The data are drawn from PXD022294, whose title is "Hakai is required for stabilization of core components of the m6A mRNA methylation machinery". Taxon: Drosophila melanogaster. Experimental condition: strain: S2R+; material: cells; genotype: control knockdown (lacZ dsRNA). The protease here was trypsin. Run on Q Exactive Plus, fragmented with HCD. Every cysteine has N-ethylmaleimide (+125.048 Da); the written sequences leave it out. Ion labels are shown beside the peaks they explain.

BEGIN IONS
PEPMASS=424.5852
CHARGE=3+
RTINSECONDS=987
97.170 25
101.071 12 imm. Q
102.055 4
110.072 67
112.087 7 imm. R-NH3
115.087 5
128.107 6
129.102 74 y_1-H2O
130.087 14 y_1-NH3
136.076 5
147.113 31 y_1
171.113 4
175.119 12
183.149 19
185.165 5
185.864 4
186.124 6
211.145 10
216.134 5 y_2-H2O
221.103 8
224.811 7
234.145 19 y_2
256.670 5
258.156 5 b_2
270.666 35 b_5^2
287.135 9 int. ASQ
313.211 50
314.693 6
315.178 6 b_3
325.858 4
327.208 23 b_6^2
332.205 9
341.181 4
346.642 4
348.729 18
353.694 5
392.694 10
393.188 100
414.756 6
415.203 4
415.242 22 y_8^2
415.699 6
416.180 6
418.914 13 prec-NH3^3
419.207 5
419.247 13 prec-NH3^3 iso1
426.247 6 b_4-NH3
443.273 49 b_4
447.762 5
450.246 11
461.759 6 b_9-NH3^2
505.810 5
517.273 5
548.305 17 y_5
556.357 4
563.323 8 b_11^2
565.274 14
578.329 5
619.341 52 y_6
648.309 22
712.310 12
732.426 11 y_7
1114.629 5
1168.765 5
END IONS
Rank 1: RTGKPIASQVSK 99%
Molecular formula: C54H98N18O17
Theoretical neutral mass: 1270.7357 Da
Share of listed intensity explained: 45%
Backbone bonds with an ion: 8 of 11
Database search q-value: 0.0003
Observed mass: 1270.734 Da
Order taken from the database: R1-T2, S8-V10